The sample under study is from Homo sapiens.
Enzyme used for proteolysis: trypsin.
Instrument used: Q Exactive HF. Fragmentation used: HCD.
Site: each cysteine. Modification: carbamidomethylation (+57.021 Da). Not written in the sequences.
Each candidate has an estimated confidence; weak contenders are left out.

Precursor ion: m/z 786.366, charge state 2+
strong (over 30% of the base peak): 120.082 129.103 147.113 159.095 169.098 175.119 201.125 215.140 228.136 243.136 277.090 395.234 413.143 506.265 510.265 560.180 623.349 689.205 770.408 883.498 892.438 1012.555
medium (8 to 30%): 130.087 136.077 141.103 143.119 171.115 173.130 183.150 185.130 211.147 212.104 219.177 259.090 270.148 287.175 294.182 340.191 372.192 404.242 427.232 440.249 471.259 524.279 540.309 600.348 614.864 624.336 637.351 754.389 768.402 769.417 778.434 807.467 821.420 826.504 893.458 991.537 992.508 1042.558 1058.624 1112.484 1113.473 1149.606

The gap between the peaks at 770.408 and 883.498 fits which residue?
With a residue mass of 113.084, leucine or isoleucine (L/I) matches the gap of 113.090.

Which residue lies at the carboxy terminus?
K, lysine.

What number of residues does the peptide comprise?
Its length is 12 residues.

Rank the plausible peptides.
(pyro)-QDWM(ox)ELFIDTFK
Conf.: very strong

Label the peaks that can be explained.
770.41 (y(6)) | 120.08 (Imm-F) | 560.18 (b(4)) | 147.11 (y(1)) | 510.27 (y(4)) | 413.14 (b(3)) | 1012.56 (y(8)) | 159.10 (Imm-W) | 883.50 (y(7)) | 129.10 (y(1)-H2O) | 395.23 (y(3)) | 623.35 (y(5)) | 294.18 (y(2)) | 130.09 (y(1)-NH3)

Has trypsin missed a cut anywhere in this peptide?
There are none.

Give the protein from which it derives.
Isoform 2C2A of Collagen alpha-2(VI) chain (COL6A2, P12110-2), residues 890 to 901.

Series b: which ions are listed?
b3 and b4.